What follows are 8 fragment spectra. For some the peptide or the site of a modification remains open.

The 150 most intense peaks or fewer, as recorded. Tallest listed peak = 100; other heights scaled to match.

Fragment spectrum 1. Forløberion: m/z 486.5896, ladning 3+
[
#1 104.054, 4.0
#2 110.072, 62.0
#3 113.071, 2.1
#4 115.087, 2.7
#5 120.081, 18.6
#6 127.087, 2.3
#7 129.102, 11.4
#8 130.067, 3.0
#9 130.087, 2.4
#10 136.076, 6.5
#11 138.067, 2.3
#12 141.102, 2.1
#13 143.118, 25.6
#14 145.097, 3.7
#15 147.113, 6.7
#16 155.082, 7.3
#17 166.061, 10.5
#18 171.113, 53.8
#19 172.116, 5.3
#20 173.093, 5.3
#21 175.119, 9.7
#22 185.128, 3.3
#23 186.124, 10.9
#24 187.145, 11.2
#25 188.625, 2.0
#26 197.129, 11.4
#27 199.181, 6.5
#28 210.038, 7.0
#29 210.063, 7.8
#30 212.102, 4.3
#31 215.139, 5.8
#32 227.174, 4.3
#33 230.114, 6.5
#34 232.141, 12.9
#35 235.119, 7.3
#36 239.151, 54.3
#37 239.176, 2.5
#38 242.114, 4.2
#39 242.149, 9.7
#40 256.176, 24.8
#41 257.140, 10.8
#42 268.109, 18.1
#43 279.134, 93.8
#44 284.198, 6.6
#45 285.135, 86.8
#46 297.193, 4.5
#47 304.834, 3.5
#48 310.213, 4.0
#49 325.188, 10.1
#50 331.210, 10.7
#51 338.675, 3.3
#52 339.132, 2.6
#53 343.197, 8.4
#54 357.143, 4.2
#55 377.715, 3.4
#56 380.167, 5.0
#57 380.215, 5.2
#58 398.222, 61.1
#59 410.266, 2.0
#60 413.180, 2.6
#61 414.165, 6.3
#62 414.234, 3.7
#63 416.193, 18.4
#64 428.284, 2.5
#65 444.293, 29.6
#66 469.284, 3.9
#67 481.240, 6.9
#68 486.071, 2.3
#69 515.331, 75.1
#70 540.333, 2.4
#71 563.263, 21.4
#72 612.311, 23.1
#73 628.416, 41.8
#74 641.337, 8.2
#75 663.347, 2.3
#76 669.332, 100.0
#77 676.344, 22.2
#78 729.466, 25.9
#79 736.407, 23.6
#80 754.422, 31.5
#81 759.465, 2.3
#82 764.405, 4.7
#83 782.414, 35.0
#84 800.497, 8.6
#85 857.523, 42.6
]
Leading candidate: VRPGSDGLLFHPY (99%)
Peaks accounted for: b7 669.33, y2 279.13, immonium H 110.07, b2-NH3 239.15, b8 782.41, a8 754.42, b2 256.18, b6 612.31, y5 676.34, y4 563.26, immonium F 120.08, y3 416.19, a7 641.34, y8++ 481.24, int. GLL 284.20, immonium Y 136.08, b8-H2O 764.41, int. PGS 242.11, int. PGSD 357.14, y5++ 338.68

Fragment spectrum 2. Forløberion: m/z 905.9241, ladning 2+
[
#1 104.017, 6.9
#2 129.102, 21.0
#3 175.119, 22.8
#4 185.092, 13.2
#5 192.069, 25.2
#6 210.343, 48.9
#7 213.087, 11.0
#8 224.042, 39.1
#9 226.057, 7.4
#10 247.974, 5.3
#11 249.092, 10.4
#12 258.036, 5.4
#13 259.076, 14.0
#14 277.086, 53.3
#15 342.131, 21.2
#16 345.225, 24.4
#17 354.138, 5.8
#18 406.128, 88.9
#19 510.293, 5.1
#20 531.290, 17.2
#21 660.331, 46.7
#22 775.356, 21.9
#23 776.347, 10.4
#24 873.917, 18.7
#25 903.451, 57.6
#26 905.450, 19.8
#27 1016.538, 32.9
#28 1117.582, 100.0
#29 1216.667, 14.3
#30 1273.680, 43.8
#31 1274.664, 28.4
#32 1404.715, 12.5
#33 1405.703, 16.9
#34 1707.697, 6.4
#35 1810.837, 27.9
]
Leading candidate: M(ox)EEMGVTIKDEGEGLR isolated at M+1 (99%)
Peaks accounted for: y10 1117.58, b3 406.13, y8 903.45, b2 277.09, y6 660.33, y12 1273.68, y9 1016.54, y3 345.23, y1 175.12, y7 775.36, b3-CH4SO 342.13, y5 531.29, b2-H2O 259.08, y13 1404.72, b2-CH4SO 213.09, a2 249.09

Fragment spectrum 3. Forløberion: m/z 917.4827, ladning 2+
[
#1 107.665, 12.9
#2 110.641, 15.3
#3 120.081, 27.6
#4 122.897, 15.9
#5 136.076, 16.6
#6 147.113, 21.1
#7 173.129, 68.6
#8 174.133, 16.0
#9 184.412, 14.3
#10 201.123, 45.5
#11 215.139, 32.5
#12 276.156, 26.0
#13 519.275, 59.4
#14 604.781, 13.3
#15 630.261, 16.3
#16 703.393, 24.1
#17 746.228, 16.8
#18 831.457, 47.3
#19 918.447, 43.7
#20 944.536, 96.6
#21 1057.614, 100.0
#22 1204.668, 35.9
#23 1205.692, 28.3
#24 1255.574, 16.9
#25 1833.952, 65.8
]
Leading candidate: no reliable match

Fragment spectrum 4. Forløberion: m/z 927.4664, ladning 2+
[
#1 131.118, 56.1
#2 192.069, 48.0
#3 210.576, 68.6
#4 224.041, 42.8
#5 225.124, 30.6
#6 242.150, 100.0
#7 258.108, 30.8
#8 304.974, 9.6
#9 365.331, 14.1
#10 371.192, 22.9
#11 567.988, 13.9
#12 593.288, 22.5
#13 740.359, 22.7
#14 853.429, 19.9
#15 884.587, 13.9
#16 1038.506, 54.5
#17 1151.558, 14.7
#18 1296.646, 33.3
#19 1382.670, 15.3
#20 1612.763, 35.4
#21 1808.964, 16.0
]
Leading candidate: IQETSGSIANLFSE(me)TSR (35%)
Peaks accounted for: b2 242.15, y9 1038.51, y15 1612.76, int. QE 258.11, b2-NH3 225.12, b3 371.19, y6 740.36, y5 593.29, y7 853.43, y13 1382.67

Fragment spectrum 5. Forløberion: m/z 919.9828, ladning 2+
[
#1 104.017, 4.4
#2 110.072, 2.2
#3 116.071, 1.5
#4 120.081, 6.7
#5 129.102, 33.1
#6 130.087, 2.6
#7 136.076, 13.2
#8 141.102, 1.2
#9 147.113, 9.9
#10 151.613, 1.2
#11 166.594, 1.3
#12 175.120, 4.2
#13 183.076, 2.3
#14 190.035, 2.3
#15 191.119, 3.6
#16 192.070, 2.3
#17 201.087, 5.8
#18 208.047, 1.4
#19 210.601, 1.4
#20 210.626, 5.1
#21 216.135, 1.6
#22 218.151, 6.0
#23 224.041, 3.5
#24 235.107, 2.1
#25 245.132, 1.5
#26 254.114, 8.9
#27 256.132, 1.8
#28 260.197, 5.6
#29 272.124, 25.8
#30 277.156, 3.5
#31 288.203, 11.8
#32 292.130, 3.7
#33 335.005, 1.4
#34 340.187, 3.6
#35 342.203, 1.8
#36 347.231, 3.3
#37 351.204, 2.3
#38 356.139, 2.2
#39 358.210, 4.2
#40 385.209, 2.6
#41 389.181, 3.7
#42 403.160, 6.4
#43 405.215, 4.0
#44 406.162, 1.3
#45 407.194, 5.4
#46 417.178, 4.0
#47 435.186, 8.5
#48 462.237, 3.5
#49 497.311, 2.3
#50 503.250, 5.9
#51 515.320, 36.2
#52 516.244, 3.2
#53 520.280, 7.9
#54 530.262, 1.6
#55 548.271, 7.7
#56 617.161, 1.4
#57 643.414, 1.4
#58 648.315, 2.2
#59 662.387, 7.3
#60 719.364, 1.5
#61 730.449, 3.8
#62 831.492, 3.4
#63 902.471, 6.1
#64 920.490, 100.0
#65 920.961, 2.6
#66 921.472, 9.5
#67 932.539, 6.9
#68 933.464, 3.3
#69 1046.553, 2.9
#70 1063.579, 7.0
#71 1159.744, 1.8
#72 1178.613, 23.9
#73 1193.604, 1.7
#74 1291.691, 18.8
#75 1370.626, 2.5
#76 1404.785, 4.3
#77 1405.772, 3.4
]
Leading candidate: E(me)GAYLIDMTTSKPSLAK (90%)
Peaks accounted for: y5 515.32, y1-H2O 129.10, b3 272.12, y11 1178.61, y12 1291.69, immonium Y 136.08, y1 147.11, b3-H2O 254.11, b4 435.19, a5 520.28, b5 548.27, y10 1063.58, y9 932.54, y2 218.15, b2 201.09, a4 407.19, y13 1404.79, b4-H2O 417.18, int. GAYL 405.22, y7 730.45, int. GAY 292.13, int. YL 277.16, y8 831.49, y10-NH3 1046.55, y1-NH3 130.09, b2-H2O 183.08, y5-H2O 497.31, int. AY 235.11, int. LID 342.20, int. SK 216.14, b5-H2O 530.26, a1 116.07, y6 643.41

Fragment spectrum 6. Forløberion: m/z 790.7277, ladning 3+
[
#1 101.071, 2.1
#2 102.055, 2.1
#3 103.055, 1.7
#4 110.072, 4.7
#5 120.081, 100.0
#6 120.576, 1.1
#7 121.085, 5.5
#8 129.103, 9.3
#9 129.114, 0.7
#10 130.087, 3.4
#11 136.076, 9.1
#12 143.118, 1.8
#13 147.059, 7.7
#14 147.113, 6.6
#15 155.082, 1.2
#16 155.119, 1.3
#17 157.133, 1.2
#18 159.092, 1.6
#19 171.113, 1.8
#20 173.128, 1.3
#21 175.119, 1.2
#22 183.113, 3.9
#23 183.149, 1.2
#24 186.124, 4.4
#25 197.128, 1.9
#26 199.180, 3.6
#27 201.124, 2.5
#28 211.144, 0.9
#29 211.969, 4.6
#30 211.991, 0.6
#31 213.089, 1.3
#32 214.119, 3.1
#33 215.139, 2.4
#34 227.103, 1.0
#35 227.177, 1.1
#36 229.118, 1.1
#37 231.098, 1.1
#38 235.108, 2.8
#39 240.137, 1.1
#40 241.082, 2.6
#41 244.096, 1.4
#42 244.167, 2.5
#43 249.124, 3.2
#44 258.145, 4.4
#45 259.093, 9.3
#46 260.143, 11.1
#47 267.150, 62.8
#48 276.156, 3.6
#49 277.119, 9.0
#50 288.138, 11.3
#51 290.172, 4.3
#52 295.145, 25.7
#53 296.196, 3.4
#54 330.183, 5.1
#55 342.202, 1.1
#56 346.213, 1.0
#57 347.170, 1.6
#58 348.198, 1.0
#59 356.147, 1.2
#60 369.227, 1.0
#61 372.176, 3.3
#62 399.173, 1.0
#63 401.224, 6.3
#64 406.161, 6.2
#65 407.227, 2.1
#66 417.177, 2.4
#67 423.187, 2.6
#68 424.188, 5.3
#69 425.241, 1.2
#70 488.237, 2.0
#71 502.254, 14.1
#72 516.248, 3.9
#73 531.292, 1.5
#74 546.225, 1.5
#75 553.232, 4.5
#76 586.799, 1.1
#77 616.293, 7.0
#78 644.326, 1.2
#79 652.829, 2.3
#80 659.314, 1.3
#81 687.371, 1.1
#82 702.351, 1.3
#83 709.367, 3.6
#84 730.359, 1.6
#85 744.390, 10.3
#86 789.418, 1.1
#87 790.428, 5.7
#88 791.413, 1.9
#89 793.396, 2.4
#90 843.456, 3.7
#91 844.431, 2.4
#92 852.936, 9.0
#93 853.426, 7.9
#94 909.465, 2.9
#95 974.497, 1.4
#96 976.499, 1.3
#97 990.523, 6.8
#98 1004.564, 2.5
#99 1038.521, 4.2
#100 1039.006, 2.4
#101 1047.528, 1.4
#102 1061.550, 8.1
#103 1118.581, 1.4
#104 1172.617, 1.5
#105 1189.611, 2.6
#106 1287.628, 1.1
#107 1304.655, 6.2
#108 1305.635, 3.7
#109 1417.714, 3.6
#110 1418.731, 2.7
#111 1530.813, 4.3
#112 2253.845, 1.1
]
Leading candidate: FFEEIC[+71.0371]LLDQAFVKNPD[+14.0157]EK (30%); alternatively FFEEIC[+71.0371]LLDQAFVKNPDE[+14.0157]K (5%)
Positional isomers that this scan does not fully resolve.
Peaks accounted for, taking the likeliest candidate: immonium F 120.08, a2 267.15, b2 295.15, y4 502.25, int. IC[+71.0371] 288.14, int. IC[+71.0371]-CO 260.14, y6 744.39, int. EE 259.09, y1-H2O 129.10, int. FE 277.12, y14++ 852.94, y9 1061.55, y5 616.29, y8 990.52, y1 147.11, int. IC[+71.0371]L 401.22, int. FEE 406.16, y11 1304.66, immonium F isotope 121.09, b3 424.19, b4 553.23, y2-H2O 258.15, y13 1530.81, y17++ 1038.52, int. C[+71.0371]LLD 516.25, y7 843.46, y12 1417.71, y2 276.16, y12++ 709.37, int. LL-CO 199.18, y1-NH3 130.09, int. EEI 372.18, int. FE-CO 249.12, y15++ 909.47, int. EE-H2O 241.08, y10 1189.61, int. LD-CO 201.12, b17-H2O++ 1039.01, y14-NH3++ 844.43, y11++ 652.83, immonium E 102.06, immonium Q 101.07, int. QAF 347.17, y10-NH3 1172.62, y9++ 531.29, int. EEIC[+71.0371] 546.23, int. DQ 244.10, b16-H2O++ 974.50, int. PD[+14.0157]E 356.15, y11-NH3++ 644.33, y11-NH3 1287.63, int. LL 227.18, y10-NH3++ 586.80, int. EE-CO 231.10, int. LLD 342.20, int. LD 229.12, int. PD[+14.0157] 227.10

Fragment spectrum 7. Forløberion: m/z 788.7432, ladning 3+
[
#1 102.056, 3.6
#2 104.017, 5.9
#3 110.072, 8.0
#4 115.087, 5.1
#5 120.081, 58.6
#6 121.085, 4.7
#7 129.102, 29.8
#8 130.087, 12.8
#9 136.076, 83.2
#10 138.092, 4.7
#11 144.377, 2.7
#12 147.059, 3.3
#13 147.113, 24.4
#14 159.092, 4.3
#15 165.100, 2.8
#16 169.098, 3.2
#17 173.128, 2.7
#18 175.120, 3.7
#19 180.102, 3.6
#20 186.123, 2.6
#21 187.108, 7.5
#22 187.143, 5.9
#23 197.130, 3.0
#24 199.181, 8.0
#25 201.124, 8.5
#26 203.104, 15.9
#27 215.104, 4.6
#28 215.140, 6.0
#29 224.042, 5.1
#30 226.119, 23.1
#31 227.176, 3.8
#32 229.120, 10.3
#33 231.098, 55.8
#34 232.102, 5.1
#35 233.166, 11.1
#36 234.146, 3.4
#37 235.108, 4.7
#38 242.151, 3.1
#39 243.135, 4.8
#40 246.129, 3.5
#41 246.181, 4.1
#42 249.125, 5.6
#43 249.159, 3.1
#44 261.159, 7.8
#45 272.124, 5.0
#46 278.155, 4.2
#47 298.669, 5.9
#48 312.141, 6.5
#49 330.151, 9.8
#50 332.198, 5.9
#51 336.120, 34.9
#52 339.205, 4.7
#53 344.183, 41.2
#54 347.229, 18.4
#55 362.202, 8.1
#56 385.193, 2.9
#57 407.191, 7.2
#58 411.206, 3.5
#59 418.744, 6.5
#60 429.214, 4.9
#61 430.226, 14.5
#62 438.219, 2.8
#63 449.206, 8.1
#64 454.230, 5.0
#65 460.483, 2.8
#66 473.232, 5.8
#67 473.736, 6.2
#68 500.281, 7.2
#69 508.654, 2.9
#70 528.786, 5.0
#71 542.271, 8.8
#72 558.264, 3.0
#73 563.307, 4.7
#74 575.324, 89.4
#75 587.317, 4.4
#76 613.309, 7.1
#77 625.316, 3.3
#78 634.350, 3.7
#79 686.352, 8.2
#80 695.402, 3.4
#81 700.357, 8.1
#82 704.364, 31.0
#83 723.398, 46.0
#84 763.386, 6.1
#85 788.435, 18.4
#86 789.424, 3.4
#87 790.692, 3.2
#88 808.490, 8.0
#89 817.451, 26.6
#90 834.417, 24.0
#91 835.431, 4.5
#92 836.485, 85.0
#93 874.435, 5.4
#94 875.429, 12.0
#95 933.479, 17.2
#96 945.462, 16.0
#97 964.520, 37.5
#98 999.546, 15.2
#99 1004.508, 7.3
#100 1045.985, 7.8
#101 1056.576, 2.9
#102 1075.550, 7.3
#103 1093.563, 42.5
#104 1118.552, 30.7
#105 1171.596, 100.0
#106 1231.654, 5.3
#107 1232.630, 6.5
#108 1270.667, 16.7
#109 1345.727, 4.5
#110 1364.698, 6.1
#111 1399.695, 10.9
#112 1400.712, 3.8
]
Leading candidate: C[+71.0371]VRPPVIYGDVEFIEPMTVK isolated at M+1 (90%)
Peaks accounted for: b10 1171.60, y5 575.32, b7 836.49, immonium Y 136.08, immonium F 120.08, b6 723.40, y9 1093.56, y8 964.52, int. YGD 336.12, y6 704.36, y1-H2O 129.10, y7 817.45, y1 147.11, y3 347.23, b11 1270.67, b8 999.55, b3 430.23, y1-NH3 130.09, int. FI-CO 233.17, b12 1399.70, int. VE 229.12, int. PMT 330.15, int. TV 201.12, y6-H2O 686.35, b12++ 700.36, int. IYGD 449.21, b6++ 362.20, a7 808.49, int. FI 261.16, int. DV-CO 187.11, y9-H2O 1075.55, b8++ 500.28, b7++ 418.74, int. PMT-H2O 312.14, y12 1364.70, int. IE-CO 215.14, b9++ 528.79, int. GDV 272.12, int. PMTV 429.21, int. IE 243.14, immonium F isotope 121.09, int. DV 215.10, y2 246.18, immonium E 102.06, a2 246.13, a6 695.40, a1 147.06, int. PV 197.13, b9 1056.58, int. TV-CO 173.13

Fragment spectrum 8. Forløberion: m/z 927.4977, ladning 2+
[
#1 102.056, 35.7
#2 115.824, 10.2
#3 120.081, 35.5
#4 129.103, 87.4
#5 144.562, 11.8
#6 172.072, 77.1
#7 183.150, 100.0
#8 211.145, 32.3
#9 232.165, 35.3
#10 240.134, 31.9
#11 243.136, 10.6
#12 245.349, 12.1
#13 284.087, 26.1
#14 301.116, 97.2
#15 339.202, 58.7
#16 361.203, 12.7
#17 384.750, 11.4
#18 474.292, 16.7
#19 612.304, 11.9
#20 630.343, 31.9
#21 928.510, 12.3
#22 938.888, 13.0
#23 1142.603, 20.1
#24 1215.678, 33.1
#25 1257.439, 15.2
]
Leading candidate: NGEPIQTGDLLLEIEK(me)A (30%); alternatively NGEPIQTGDLLLEIE(me)KA (10%)
Positional isomers that this scan does not fully resolve.
Peaks accounted for, taking the likeliest candidate: b3 301.12, b2 172.07, int. PIQ 339.20, immonium E 102.06, y2 232.17, y11 1215.68, b3-NH3 284.09, y4 474.29, y3 361.20

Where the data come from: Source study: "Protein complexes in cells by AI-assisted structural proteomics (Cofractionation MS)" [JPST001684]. Species: Bacillus subtilis subsp. subtilis str. 168. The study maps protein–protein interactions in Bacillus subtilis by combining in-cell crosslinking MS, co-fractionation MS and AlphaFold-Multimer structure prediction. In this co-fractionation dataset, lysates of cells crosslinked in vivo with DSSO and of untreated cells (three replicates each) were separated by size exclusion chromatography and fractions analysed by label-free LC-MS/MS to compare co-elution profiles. Proteolysis was carried out with trypsin. Acquired on Q Exactive.